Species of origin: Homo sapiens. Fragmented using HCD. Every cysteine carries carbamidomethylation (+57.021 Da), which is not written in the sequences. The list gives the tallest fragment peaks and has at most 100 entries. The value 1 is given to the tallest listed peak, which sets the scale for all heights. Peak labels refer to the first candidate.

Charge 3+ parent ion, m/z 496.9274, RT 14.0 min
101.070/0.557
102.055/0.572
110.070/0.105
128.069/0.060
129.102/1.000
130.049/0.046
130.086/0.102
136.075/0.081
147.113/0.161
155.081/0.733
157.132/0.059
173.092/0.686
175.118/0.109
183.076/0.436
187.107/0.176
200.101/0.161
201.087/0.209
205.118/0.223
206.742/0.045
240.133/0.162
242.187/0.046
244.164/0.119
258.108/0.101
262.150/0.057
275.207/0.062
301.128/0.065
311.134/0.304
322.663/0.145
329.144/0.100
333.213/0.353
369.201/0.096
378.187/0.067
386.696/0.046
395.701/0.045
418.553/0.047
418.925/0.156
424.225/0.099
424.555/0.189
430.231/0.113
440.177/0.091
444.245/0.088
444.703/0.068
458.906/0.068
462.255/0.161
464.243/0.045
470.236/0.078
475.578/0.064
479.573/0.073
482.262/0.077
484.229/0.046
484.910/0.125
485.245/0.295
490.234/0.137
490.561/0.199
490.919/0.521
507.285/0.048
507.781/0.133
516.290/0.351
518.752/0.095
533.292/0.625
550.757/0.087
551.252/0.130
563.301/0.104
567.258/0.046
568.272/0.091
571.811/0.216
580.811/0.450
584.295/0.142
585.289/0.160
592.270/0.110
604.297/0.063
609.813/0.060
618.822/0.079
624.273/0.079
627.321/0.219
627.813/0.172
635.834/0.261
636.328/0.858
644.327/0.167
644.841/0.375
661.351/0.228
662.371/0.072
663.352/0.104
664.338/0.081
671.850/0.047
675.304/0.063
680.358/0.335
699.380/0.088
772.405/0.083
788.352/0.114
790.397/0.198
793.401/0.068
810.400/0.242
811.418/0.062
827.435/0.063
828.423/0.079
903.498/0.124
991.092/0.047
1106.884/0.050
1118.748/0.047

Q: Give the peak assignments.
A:
| m/z | ion |
|---|---|
| 205.118 | y2 +VS |
| 333.213 | y3 +K |
| 462.255 | y4 +E |
| 533.292 | y5 +A |
| 661.351 | y6 +Q |
| 790.397 | y7 +E |
| 395.701 | y7++ |
| 516.290 | y9++ +LK |
| 580.811 | y10++ +E |
| 644.841 | y11++ +Q |
| 430.231 | y11+++ |
| 680.358 | y12++ +A |
| 201.087 | b2 +EA |
| 329.144 | b3 +Q |
| 187.107 | y2-H2O |
| 444.245 | y4-H2O |
| 644.327 | y6-NH3 |
| 322.663 | y6-NH3++ |
| 386.696 | y7-H2O++ |
| 507.285 | y9-H2O++ |
| 507.781 | y9-NH3++ |
| 571.811 | y10-H2O++ |
| 635.834 | y11-H2O++ |
| 636.328 | y11-NH3++ |
| 671.850 | y12-NH3++ |
| 183.076 | b2-H2O |
| 311.134 | b3-H2O |
| 440.177 | b4-H2O |
| 810.400 | b7-H2O |
| 102.055 | a1 |
| 173.092 | a2 |
| 490.919 | prec-H2O+++ |
| 200.101 | int. AQ |
| 242.187 | int. LK |
| 258.108 | int. QE |
| 101.070 | Imm-Q |

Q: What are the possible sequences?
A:
1. EAQELKEQAEKVS (confidence 90%)